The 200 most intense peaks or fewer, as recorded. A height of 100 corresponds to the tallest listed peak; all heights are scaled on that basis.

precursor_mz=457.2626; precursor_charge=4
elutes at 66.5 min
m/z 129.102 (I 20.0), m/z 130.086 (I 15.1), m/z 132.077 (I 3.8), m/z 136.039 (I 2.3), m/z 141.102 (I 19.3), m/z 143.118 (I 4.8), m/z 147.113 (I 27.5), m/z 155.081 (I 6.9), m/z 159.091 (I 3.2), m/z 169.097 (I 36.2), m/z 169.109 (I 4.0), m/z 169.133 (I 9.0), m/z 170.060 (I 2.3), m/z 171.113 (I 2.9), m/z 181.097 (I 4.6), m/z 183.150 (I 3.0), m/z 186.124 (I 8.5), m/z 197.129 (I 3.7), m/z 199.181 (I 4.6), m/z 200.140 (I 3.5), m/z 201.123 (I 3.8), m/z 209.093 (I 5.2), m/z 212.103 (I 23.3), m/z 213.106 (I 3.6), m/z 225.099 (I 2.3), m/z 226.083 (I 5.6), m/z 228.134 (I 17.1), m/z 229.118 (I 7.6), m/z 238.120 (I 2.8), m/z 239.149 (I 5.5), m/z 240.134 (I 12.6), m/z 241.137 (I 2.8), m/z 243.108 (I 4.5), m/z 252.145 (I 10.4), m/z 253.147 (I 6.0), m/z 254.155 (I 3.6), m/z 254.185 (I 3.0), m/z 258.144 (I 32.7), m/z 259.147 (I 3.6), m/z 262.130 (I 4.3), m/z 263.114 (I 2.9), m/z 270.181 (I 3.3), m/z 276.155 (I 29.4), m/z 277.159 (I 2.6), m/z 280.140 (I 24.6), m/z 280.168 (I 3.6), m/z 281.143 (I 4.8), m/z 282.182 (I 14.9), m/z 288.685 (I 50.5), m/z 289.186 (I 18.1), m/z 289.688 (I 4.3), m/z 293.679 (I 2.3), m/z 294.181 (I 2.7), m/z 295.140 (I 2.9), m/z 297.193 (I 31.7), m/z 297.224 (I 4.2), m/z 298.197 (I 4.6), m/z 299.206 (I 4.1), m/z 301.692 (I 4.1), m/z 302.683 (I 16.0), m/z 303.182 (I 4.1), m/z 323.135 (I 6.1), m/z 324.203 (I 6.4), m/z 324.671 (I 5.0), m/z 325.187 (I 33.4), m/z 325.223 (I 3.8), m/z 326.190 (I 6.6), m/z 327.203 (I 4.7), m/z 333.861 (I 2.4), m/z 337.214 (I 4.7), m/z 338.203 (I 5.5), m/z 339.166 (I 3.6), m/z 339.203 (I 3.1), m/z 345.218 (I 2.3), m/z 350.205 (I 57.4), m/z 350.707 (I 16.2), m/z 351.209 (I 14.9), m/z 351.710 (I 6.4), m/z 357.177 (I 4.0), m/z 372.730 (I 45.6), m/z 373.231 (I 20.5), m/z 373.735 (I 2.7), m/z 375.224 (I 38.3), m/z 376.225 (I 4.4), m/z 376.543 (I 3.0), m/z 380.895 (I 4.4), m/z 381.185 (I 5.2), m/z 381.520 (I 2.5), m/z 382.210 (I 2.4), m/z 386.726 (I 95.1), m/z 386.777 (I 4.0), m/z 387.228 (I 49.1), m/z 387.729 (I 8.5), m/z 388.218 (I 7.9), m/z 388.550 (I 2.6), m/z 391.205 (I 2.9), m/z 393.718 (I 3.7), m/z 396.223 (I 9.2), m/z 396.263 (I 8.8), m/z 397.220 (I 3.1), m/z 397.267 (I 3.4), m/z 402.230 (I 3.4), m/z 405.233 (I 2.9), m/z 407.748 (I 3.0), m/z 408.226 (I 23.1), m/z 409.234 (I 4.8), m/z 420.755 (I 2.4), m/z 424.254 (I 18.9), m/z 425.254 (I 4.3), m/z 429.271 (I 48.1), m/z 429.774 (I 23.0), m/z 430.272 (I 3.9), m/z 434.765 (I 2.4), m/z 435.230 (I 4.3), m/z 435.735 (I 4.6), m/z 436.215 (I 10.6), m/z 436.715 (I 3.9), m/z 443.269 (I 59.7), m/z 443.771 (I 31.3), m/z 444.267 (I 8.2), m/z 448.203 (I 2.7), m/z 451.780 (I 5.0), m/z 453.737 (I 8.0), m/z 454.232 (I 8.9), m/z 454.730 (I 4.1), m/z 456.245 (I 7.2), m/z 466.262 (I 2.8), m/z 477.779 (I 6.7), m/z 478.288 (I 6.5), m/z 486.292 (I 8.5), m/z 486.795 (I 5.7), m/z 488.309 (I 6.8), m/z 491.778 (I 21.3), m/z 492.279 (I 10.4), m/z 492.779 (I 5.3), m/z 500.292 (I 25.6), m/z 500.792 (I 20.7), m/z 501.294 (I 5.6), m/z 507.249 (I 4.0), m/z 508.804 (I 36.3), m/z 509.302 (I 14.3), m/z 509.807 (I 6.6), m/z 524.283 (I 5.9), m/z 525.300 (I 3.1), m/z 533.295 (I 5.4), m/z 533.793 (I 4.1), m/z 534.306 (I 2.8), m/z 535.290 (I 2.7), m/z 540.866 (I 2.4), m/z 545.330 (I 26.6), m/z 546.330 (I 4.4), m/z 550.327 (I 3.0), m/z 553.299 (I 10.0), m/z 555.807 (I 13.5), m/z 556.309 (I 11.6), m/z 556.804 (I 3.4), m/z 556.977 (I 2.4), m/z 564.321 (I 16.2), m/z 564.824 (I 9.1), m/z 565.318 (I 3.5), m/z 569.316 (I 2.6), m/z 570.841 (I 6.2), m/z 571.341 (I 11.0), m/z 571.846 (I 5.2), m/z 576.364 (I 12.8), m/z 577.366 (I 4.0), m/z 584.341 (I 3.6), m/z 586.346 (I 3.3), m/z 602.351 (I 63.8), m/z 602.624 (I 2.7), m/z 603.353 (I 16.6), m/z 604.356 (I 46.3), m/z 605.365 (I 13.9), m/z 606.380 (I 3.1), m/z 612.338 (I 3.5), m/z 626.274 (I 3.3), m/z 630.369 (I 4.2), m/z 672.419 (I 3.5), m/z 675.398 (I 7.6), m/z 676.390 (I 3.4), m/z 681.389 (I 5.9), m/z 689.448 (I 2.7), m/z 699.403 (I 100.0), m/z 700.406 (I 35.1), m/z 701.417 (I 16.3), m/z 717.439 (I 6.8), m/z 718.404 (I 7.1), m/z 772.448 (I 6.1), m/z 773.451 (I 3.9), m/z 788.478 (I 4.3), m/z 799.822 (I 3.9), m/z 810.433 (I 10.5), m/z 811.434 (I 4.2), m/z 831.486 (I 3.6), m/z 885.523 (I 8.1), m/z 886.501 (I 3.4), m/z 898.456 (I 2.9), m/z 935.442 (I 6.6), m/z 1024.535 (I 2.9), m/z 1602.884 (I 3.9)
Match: unknown

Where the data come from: Protein digestion was performed with trypsin. Fragment spectra were generated by HCD and measured on Q Exactive.